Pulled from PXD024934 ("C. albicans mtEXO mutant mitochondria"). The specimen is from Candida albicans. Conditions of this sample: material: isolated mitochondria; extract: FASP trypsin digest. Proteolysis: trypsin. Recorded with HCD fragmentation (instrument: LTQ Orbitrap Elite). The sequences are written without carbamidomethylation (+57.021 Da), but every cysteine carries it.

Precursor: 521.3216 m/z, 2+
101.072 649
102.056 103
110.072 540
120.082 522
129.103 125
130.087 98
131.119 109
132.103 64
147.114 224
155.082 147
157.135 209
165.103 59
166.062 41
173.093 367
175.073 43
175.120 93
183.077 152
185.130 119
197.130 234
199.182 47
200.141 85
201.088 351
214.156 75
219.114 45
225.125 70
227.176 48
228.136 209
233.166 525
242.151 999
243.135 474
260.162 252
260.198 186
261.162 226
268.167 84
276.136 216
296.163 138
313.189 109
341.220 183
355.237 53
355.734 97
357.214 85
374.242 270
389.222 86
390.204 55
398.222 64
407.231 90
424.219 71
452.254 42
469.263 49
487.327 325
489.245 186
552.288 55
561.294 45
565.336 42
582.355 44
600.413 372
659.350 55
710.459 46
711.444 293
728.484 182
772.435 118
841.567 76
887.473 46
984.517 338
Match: EALQILNLK
Estimated confidence: 99%
Alternative assignments: none
Modified residues: none | Calculated monoisotopic mass: 1040.6230 Da | Matched intensity: 36% | Cleavages seen: 6 of 8 | Precursor neutral mass: 1040.629 Da | Order taken from the database: E1-A2, L3-Q4
Fragment annotation:
imm Q	101.072
a1	102.056
y1-18	129.103
y1-17	130.087
y1	147.114
a2	173.093
b2-18	183.077
b2	201.088
y2	260.198
b3-18	296.163
internal ALQ	313.189
internal ILN	341.220
internal LQI	355.237
y3-17	357.214
y3	374.242
b4-18	424.219
y4	487.327
y5	600.413
y6-17	711.444